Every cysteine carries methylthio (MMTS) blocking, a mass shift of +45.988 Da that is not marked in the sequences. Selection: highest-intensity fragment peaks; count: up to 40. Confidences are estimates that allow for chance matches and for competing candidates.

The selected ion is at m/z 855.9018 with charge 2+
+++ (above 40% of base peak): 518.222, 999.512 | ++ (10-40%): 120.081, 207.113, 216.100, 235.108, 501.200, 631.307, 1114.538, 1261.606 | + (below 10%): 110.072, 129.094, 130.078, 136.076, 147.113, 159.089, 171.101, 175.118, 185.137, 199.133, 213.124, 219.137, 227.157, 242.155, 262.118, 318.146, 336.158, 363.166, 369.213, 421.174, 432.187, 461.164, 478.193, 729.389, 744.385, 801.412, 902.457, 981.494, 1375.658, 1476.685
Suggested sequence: SFTNFDPTGLLPPCR [0.99]
Elemental formula: C76H115N19O22S2; Calculated mass: 1709.7905 Da; Share of listed intensity explained: 82%; Backbone bonds with an ion: 12 of 14; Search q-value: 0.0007; Protein: Carbonic anhydrase 2 (CA2, P07630); Location: 174-188
Fragment ions:
  999.512 y9
  518.222 y4
  207.113 a2
  1114.538 y10
  120.081 imm. F
  235.108 b2
  631.307 y5
  501.200 y4-NH3
  1261.606 y11
  318.146 b3-H2O
  801.412 y7
  1375.658 y12
  175.118 y1
  421.174 y3
  478.193 int TNFD
  902.457 y8
  336.158 b3
  369.213 int PTGL
  432.187 b4-H2O
  262.118 int NF
  1476.685 y13
  744.385 y6
  363.166 int FTN
  981.494 y9-H2O

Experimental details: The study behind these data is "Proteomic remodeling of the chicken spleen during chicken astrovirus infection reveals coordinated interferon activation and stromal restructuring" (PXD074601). The origin of the sample is Gallus gallus. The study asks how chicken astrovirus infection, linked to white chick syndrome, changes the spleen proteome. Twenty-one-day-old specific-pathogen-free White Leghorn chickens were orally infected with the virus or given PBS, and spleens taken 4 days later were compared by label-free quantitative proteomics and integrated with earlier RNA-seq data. Recorded for this sample: strain: specific-pathogen-free White Leghorn; material: spleen; time: 4 days post-infection. Digestion: trypsin. Source instrument: Q Exactive.